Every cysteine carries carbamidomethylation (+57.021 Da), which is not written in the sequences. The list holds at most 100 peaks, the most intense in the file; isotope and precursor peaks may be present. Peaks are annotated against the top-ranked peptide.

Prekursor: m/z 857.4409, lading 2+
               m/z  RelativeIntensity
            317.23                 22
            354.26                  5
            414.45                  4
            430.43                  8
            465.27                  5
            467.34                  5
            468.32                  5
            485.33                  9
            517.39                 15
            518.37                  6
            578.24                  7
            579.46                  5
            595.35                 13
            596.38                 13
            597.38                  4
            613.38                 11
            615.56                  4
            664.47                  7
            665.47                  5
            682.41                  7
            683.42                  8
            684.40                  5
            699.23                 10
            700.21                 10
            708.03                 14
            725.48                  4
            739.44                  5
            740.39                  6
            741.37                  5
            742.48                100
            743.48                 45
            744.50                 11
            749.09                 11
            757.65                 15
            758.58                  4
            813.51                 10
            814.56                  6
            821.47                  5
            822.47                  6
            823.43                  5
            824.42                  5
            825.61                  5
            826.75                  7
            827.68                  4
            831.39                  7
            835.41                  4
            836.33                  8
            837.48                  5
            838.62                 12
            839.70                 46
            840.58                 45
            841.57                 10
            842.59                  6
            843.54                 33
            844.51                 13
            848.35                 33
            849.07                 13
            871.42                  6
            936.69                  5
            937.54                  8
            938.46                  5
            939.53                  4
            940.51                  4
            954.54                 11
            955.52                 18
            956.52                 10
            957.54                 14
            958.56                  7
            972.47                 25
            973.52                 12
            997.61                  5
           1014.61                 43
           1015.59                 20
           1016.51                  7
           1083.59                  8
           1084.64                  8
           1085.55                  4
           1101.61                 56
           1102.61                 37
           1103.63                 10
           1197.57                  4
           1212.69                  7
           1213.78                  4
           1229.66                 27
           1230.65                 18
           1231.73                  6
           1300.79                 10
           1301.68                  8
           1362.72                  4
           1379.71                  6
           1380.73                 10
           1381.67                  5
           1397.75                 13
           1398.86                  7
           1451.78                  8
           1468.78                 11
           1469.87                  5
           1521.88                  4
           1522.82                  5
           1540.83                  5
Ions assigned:
317.23  y3 +AAR
430.43  y4 +L
517.39  y5 +S
742.48  y7 +PQ
843.54  y8 +T
957.54  y9 +N
1014.61  y10 +G
1101.61  y11 +S
1229.66  y12 +Q
1300.79  y13 +A
708.03  y14 2+ +N
757.65  y15 2+ +V
485.33  b5
613.38  b6 +Q
871.42  b9 +SGN
972.47  b10 +T
1197.57  b12 +PQ
1397.75  b14 +SL
1468.78  b15 +A
725.48  y7-NH3
997.61  y10-NH3
1083.59  y11-H2O
1212.69  y12-NH3
467.34  b5-H2O
468.32  b5-NH3
595.35  b6-H2O
596.38  b6-NH3
682.41  b7-H2O
683.42  b7-NH3
739.44  b8-H2O
740.39  b8-NH3
954.54  b10-H2O
955.52  b10-NH3
1379.71  b14-H2O
1380.73  b14-NH3
1451.78  b15-NH3
1521.88  b16-H2O
1522.82  b16-NH3
848.35  precursor-H2O 2+
518.37  y5 iso1
597.38  b6-NH3 iso1
743.48  y7 iso1
844.51  y8 iso1
956.52  b10-NH3 iso1
958.56  y9 iso1
973.52  b10 iso1
1015.59  y10 iso1
1102.61  y11 iso1
1213.78  y12-NH3 iso1
1230.65  y12 iso1
1301.68  y13 iso1
1381.67  b14-NH3 iso1
1398.86  b14 iso1
1469.87  b15 iso1
Top candidate: LSVNAQSGNTPQSLAAR
Certainty: 0.99
Mods: none
Formula: C70H120N24O26
Theoretical neutral mass: 1712.8806 Da
Explained intensity: 68%
Bond coverage: 13 of 16
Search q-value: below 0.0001
Residues the ladder does not order: L1-S2, P11-Q12, A16-R17

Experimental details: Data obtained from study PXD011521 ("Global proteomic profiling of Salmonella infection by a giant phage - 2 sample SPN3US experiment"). The peptides result from digestion with trypsin. Data were collected on LTQ Orbitrap Velos. Low-resolution MS/MS; allow 0.5 m/z on fragment masses.